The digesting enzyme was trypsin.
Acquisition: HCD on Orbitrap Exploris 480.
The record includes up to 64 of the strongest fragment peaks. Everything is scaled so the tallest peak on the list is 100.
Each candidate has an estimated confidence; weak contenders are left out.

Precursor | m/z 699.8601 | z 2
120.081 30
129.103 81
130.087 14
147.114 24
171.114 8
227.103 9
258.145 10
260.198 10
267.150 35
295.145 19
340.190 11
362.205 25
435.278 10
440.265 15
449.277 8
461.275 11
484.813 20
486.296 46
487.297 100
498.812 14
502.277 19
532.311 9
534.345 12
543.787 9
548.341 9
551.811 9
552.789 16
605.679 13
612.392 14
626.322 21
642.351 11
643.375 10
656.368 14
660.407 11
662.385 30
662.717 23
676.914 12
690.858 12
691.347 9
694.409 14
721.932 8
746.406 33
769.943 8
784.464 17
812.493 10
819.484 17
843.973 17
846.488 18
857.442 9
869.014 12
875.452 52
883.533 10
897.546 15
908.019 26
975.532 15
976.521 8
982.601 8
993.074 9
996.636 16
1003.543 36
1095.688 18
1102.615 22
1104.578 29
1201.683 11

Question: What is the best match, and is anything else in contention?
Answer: FFEEWKEQKK, probability 0.99

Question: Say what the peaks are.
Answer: imm F = 120.081, y1-H2O = 129.103, y1-NH3 = 130.087, y1 = 147.114, a2 = 267.150, b2 = 295.145, y4 = 532.311, y8-H2O^2+ = 543.787, y8^2+ = 552.789, y9^2+ = 626.322, y5-NH3 = 643.375, y5 = 660.407, p-H2O^2+ = 690.858, p-NH3^2+ = 691.347, y6 = 846.488, y7 = 975.532, y8 = 1104.578
Looks chimeric with: IGIKEDKIVVKEGEVVSQK, charge 3, m/z 700.08; its peaks: b2 = 171.114, y3 = 362.205, y4 = 461.275, b6 = 656.368, y7 = 746.406, b7 = 784.464, y8 = 875.452, b8 = 897.546, y9 = 1003.543, b10 = 1095.688, y10 = 1102.615, y11 = 1201.683